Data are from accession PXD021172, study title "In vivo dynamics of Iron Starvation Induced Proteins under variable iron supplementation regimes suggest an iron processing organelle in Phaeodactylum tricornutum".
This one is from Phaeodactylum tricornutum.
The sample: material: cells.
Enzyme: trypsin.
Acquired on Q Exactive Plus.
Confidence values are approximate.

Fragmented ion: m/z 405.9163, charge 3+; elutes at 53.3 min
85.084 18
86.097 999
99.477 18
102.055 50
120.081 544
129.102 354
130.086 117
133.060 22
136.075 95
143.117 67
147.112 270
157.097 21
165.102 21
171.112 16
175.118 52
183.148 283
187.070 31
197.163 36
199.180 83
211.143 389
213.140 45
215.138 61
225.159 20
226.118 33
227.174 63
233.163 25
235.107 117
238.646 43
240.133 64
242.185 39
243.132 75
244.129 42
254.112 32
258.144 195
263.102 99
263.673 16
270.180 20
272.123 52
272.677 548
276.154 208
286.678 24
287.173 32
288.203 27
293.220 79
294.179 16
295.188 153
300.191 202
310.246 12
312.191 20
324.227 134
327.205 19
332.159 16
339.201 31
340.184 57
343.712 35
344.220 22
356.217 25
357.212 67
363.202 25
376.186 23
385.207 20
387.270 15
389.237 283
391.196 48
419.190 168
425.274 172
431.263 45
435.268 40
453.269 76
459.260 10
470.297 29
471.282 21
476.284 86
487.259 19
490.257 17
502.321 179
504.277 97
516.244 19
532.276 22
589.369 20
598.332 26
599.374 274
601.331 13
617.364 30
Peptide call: LKDFLPLLEK
P(correct): 99%
Alternative assignments: none in contention
Formula: C59H98N12O15 | Precursor error: -0.3 ppm | Share of listed intensity explained: 70% | Backbone bonds with an ion: 8 of 9 | Protein match: Serine hydroxymethyltransferase (PTTT1_LOCUS44092, A0A8J9TKJ8) | Residues: 419-428 | Taxon: Phaeodactylum tricornutum
Identified fragments:
86.097  imm. L/I
102.055  imm. E
120.081  imm. F
129.102  y1-H2O
130.086  y1-NH3
147.112  y1
183.148  internal-LP-CO
199.180  internal-LL-CO
211.143  internal-LP
215.138  internal-LE-CO
225.159  b2-NH3
227.174  internal-LL
235.107  internal-DF-CO
242.185  b2
243.132  internal-LE
244.129  b4-NH3++
258.144  y2-H2O
263.102  internal-DF
276.154  y2
300.191  y5++
324.227  internal-LPL
339.201  b3-H2O
340.184  b3-NH3
356.217  internal-LLE
357.212  b3
376.186  internal-DFL
389.237  y3
391.196  internal-KDF
453.269  internal-PLLE
476.284  a4
502.321  y4
504.277  b4
589.369  a5
599.374  y5
617.364  b5